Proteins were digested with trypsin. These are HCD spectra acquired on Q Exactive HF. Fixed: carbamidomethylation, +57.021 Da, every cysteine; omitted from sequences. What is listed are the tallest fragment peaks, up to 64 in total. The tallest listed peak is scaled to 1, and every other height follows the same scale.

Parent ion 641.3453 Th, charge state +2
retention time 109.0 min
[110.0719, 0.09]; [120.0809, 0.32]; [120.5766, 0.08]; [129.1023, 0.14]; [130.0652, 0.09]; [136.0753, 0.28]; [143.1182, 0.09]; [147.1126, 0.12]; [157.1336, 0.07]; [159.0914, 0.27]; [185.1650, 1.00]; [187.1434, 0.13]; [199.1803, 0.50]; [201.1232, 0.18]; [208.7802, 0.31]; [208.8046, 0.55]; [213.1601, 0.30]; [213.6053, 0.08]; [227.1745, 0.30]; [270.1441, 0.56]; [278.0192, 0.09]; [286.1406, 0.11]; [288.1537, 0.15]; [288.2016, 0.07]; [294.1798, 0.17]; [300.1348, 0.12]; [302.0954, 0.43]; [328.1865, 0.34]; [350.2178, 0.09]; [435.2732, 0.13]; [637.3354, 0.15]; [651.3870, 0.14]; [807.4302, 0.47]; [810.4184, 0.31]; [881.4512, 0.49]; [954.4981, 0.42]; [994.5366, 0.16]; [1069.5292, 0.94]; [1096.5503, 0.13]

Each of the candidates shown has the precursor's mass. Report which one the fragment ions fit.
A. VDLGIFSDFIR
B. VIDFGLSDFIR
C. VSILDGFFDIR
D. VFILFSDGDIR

Selected: B, VIDFGLSDFIR.

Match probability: 99%
Ion assignments: [(185.1650, "a2"), (1069.5292, "y9"), (807.4302, "y7"), (954.4981, "y8"), (328.1865, "b3"), (120.0809, "immonium F"), (213.1601, "b2"), (637.3354, "y5"), (435.2732, "y3"), (288.2016, "y2")]